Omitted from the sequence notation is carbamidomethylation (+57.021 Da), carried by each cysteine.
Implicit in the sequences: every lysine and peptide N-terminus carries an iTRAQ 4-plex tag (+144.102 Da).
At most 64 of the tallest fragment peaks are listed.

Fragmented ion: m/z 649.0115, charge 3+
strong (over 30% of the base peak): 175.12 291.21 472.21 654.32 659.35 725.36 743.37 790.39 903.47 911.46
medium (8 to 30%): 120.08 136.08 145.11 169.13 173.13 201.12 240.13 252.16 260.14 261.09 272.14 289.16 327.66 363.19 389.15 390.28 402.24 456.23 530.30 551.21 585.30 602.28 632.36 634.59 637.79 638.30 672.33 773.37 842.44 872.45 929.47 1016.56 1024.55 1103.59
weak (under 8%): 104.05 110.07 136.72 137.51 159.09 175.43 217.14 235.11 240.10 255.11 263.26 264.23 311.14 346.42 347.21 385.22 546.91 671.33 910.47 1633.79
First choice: DPDLSAVSLLMEQINR
Conf.: confident, 99%
PTMs: only the fixed ones
Chemical formula: C80[13C]3H141N22[15N]O28S
Monoisotopic mass: 1944.0108 Da
Precursor error: +1.0 ppm
Bond coverage: 14 of 15
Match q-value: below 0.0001
Source protein: Deoxyribonuclease-1-like 2 (Dnase1l2, Q9D1G0)
Protein positions: 63-78
Species: Mus musculus
Observed mass: 1944.013 Da
Order not shown by the fragments: P2-D3
Peak identities: 104.05 [M immonium] | 145.11 [cleaved tag] | 173.13 [internal LS-CO] | 175.12 [y1] | 201.12 [internal LS] | 260.14 [b1] | 261.09 [internal ME] | 272.14 [y2-NH3] | 289.16 [y2] | 385.22 [y3-NH3] | 389.15 [internal MEQ] | 402.24 [y3] | 472.21 [b3] | 530.30 [y4] | 585.30 [b4] | 654.32 [b5-H2O] | 659.35 [y5] | 672.33 [b5] | 725.36 [b6-H2O] | 743.37 [b6] | 773.37 [y6-NH3] | 790.39 [y6] | 842.44 [b7] | 903.47 [y7] | 911.46 [b8-H2O] | 929.47 [b8] | 1016.56 [y8] | 1024.55 [b9-H2O] | 1103.59 [y9]

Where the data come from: Sample from Mus musculus. Recorded for this sample: material: sperm; itraq mix: Cmtm4 knockout and wild type. Protein digestion was performed with trypsin. Note that the instrument was Q Exactive.